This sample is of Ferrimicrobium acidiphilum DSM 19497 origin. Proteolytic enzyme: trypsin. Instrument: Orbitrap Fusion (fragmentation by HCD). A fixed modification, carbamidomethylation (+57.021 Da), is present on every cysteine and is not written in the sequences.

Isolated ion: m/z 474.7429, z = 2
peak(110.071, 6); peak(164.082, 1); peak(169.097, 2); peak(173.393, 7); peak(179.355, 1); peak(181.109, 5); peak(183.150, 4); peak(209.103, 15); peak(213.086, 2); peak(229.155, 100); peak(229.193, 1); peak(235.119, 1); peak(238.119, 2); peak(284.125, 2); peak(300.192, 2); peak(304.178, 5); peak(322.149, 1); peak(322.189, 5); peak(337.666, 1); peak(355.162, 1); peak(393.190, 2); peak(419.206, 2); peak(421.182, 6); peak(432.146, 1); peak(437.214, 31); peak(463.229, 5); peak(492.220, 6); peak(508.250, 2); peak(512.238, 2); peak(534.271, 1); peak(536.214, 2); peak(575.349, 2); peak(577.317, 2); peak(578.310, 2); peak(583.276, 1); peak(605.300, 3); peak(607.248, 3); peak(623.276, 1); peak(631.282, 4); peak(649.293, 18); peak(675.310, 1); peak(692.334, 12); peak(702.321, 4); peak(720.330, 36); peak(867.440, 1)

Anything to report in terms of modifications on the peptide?
No modifications to list.

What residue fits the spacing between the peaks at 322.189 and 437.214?
Here the gap is 115.025, a match for aspartate (D) with its residue mass of 115.027.

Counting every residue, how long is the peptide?
Its length is 9 residues.

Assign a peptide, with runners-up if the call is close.
1. HALDPDAPI | near certain

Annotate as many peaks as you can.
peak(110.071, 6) imm. H; peak(164.082, 1) unknown; peak(169.097, 2) int. AP; peak(173.393, 7) unknown; peak(179.355, 1) unknown; peak(181.109, 5) a2; peak(183.150, 4) unknown; peak(209.103, 15) b2; peak(213.086, 2) int. DP; peak(229.155, 100) y2; peak(229.193, 1) unknown; peak(235.119, 1) unknown; peak(238.119, 2) unknown; peak(284.125, 2) int. PDA; peak(300.192, 2) y3; peak(304.178, 5) b3-H2O; peak(322.149, 1) unknown; peak(322.189, 5) b3; peak(337.666, 1) unknown; peak(355.162, 1) unknown; peak(393.190, 2) unknown; peak(419.206, 2) b4-H2O; peak(421.182, 6) unknown; peak(432.146, 1) unknown; peak(437.214, 31) b4; peak(463.229, 5) unknown; peak(492.220, 6) unknown; peak(508.250, 2) unknown; peak(512.238, 2) unknown; peak(534.271, 1) b5; peak(536.214, 2) unknown; peak(575.349, 2) unknown; peak(577.317, 2) unknown; peak(578.310, 2) unknown; peak(583.276, 1) unknown; peak(605.300, 3) unknown; peak(607.248, 3) unknown; peak(623.276, 1) unknown; peak(631.282, 4) b6-H2O; peak(649.293, 18) b6; peak(675.310, 1) unknown; peak(692.334, 12) a7; peak(702.321, 4) b7-H2O; peak(720.330, 36) b7; peak(867.440, 1) unknown

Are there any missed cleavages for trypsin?
Missed sites: 0.